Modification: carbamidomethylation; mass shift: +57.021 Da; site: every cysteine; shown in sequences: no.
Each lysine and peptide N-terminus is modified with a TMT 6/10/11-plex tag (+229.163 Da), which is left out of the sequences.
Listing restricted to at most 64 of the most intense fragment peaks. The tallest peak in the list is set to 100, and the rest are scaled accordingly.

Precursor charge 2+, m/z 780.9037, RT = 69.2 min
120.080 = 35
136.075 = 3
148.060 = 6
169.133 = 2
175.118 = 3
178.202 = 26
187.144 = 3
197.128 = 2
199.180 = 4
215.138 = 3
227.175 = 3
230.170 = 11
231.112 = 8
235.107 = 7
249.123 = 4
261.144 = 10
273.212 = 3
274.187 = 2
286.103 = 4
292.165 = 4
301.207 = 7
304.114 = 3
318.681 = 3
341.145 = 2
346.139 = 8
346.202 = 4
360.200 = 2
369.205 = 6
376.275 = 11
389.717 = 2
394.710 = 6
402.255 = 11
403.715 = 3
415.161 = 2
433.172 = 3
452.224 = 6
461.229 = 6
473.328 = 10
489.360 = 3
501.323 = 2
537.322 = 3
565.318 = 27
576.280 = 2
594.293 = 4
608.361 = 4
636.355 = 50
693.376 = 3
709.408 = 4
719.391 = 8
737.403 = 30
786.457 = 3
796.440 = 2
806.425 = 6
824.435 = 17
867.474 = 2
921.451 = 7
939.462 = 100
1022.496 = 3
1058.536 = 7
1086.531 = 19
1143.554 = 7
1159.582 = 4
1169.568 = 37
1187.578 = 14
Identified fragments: y1 +E 148.060; y2 +L 261.144; b1 +A 301.207; b2 +T 402.255; b3 +Y 565.318; b4 +A 636.355; b5 +T 737.403; b6 +S 824.435; b7 +D 939.462; b8 +F 1086.531; b9 +T 1187.578; b5-H2O 719.391; b6-H2O 806.425; b7-H2O 921.451; b9-H2O 1169.568; a1 273.212; a3 537.322; a4 608.361; a5 709.408; a6 796.440; a8 1058.536; a9 1159.582; internal-TL-CO 187.144; internal-TL-H2O 197.128; internal-LL-CO 199.180; internal-TL 215.138; internal-LL 227.175; internal-FT-H2O 231.112; internal-YA 235.107; internal-FT 249.123; internal-TSD-H2O 286.103; internal-TSD 304.114; imm(F) 120.080; imm(Y) 136.075; whole tag 230.170
Call: ATYATSDFTLLE
Probability: 99%
Not ruled out: nothing close
Modified residues: only the fixed ones; Formula: C68[13C]4H110N13[15N]O24; Monoisotopic mass: 1559.7922 Da; Bonds covered: 11 of 11; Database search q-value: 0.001; From protein: Protease 1 (P15636); Location: 312-323; Taxon: Achromobacter lyticus; Measured neutral mass: 1559.793 Da; Peptide ends: one end was not made by the enzyme

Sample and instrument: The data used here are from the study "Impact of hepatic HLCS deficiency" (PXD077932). Sample from Mus musculus. Experimental condition: run type: fraction series; material: liver; genotype: Hlcs floxed; time: 24 h fasted; tmt mix: eGFP-injected control and iCre-injected Hlcs liver knockout; fraction: 15. The peptides result from digestion with trypsin. Mass spectrometer Orbitrap Fusion Lumos, fragmentation HCD.